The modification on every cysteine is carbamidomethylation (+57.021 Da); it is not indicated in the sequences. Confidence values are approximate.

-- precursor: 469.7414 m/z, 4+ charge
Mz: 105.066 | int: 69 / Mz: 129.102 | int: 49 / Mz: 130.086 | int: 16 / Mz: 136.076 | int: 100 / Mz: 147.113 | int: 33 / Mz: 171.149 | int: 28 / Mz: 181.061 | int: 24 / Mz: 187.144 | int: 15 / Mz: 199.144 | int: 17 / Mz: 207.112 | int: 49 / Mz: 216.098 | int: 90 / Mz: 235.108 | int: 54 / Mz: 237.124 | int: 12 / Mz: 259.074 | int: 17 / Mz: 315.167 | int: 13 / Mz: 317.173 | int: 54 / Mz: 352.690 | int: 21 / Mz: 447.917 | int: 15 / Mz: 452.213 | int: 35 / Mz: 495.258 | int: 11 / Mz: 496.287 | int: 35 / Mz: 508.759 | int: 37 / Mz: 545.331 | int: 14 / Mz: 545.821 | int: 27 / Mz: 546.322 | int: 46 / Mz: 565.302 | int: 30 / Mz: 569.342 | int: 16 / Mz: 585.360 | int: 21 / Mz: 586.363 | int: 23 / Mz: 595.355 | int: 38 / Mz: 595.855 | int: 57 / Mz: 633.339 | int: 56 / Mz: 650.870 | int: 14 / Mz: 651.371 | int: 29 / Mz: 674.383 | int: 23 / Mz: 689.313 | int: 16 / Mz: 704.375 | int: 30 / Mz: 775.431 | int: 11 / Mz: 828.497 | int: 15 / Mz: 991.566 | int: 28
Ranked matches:
1. YKKPTDGAAGVVYYTDK (possible, 60%)
Assigned peaks: 136.08: imm. Y, 129.10: y(1)-18, 147.11: y(1), 130.09: y(1)-17, 689.31: y(5), 495.26: b(10)^2+

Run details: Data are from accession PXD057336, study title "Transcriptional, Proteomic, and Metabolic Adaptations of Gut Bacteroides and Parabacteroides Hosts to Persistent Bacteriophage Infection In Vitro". The protease here was trypsin. The instrument was Orbitrap Exploris 480, and the fragmentation method was HCD.